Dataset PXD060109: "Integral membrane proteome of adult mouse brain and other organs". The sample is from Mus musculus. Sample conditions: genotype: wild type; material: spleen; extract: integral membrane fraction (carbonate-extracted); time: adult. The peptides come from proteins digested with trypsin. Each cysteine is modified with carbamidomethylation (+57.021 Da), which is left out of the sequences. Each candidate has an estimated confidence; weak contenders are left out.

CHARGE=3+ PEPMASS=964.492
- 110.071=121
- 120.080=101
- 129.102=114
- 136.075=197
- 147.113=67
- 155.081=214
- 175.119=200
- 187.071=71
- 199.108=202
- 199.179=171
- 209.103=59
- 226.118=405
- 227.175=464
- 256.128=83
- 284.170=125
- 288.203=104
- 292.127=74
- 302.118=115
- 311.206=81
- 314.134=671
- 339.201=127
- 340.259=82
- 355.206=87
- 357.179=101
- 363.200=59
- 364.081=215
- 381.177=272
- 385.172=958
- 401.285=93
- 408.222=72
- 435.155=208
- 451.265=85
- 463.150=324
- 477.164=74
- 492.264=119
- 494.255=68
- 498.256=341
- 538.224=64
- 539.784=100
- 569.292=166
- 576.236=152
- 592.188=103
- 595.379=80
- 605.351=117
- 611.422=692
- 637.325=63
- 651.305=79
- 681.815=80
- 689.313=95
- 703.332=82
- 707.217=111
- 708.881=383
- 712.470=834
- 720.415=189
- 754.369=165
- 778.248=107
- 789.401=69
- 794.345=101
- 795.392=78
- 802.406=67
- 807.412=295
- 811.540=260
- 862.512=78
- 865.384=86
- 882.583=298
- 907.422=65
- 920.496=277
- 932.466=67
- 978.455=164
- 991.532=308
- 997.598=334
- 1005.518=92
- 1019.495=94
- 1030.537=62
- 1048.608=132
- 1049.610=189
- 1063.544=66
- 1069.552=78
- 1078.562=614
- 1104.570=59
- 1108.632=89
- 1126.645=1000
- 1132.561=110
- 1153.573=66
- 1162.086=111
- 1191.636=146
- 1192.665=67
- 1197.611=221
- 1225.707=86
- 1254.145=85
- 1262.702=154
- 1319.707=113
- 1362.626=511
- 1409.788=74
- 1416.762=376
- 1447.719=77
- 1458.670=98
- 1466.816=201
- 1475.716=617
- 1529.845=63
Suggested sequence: (fo)-VADALANAAGHLDDLPGALSALSDLHAHK
ID confidence: high, 85%
Also possible: another sequence or form (very low, 15%)
Modified residues: formylation on the N-terminus
Chemical formula: C125H199N37O42
Calculated mass: 2890.4573 Da
Order not fixed by the main ion series: V1-A2, N7-A8, A9-G10, S23-D24
Assigned peaks: 110.071 -> imm(H), 129.102 -> y1-H2O, 147.113 -> y1, 155.081 -> int. PG, 187.071 -> int. AD, 199.108 -> b2, 209.103 -> int. HA, 226.118 -> int. PGA, 284.170 -> y2, 314.134 -> b3, 339.201 -> int. LPGA, 355.206 -> y3, 357.179 -> a4, 385.172 -> b4, 492.264 -> y4, 498.256 -> b5, 539.784 -> y10++, 569.292 -> b6, 605.351 -> y5, 681.815 -> b14++, 708.881 -> y14++, 754.369 -> b8, 789.401 -> y7-H2O, 807.412 -> y7, 920.496 -> y8, 991.532 -> y9, 1005.518 -> y19++, 1019.495 -> b11, 1069.552 -> y21++, 1078.562 -> y10, 1132.561 -> b12, 1153.573 -> y23-NH3++, 1162.086 -> y23++, 1191.636 -> y11, 1197.611 -> y24++, 1254.145 -> y25++, 1262.702 -> y12, 1319.707 -> y13, 1362.626 -> b14, 1416.762 -> y14, 1447.719 -> a15, 1458.670 -> b15-NH3, 1475.716 -> b15, 1529.845 -> y15